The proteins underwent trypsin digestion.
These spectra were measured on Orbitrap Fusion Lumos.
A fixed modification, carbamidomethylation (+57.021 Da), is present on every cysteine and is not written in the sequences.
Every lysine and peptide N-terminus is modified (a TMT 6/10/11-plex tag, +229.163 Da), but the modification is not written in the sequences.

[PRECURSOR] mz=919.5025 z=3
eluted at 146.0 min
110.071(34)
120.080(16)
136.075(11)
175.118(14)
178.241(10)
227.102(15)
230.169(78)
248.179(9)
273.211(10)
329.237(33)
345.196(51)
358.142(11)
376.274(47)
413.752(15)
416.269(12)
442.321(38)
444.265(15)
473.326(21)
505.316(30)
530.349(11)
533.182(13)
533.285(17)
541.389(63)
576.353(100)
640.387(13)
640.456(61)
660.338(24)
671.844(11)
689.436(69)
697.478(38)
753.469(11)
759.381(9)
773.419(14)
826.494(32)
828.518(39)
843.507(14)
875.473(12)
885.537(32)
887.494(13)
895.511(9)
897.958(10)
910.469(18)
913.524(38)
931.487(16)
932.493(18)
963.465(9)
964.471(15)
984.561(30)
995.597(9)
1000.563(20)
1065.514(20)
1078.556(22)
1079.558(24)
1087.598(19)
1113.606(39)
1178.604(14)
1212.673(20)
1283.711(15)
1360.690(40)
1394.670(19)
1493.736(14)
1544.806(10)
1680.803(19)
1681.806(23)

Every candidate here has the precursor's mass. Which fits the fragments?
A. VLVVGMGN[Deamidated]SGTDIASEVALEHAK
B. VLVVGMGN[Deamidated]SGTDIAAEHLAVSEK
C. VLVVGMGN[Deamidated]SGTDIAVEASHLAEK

Candidate C, VLVVGMGN[Deamidated]SGTDIAVEASHLAEK.

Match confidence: 99%
Annotation: 110.07: imm(H), 230.17: intact tag, 329.24: b1, 376.27: y1, 413.75: y5²⁺, 442.32: b2, 505.32: y2, 541.39: b3, 576.35: y3, 640.46: b4, 689.44: y4, 697.48: b5, 826.49: y5, 828.52: b6, 885.54: b7, 895.51: y6-H2O, 913.52: y6, 984.56: y7, 1000.56: b8, 1087.60: b9, 1113.61: y8, 1212.67: y9, 1283.71: y10, 1360.69: b12, 1544.81: b14